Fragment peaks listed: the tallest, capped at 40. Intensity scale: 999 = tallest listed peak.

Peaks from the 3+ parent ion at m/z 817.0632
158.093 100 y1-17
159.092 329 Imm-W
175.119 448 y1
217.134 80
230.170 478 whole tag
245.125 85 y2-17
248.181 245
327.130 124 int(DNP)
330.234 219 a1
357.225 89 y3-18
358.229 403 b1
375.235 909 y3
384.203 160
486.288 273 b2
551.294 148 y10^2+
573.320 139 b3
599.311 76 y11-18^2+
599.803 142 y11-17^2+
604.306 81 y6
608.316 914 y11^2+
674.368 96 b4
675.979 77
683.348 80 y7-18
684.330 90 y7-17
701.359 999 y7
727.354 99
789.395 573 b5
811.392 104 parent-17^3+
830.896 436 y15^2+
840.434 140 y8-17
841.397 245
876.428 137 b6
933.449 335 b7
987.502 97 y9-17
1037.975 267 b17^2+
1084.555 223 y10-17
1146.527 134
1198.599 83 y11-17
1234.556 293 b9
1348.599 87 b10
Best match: [TMT6plex]-QQSTDSGWDNPFRPGGDLSR (firm, 99%)
PTMs: a TMT 6/10/11-plex tag on the N-terminus
Molecular formula: C101[13C]4H158N31[15N]O36
Precursor error: +2.3 ppm
Bond coverage: 13 of 19
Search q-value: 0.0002

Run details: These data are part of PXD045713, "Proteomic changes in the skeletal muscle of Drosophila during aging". Source species: Drosophila melanogaster. Experimental condition: run type: fraction series; strain: w1118; material: thorax (skeletal muscle), male; mixed conditions: age 1 week and 8 weeks; fraction: 14. Digestion of the proteins employed trypsin. Instrument: Orbitrap Fusion, HCD.